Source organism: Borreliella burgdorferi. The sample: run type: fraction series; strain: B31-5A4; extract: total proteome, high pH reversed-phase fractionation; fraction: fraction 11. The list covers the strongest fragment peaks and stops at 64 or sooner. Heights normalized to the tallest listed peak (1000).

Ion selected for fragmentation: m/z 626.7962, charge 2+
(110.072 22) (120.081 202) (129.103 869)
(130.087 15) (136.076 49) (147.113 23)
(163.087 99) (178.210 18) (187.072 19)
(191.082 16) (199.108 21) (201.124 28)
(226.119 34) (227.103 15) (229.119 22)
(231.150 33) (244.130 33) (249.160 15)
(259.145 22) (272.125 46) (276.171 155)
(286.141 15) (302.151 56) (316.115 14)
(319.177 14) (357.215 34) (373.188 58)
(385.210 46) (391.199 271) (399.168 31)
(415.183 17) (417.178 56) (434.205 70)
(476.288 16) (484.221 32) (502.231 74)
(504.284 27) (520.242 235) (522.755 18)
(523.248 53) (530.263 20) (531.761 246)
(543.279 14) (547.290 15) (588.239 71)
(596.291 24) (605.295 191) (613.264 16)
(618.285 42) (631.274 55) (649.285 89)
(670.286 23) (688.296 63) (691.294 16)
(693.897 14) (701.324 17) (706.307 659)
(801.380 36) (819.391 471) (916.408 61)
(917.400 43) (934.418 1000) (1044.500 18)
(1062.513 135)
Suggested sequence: no confident match
Measured neutral mass: 1251.578 Da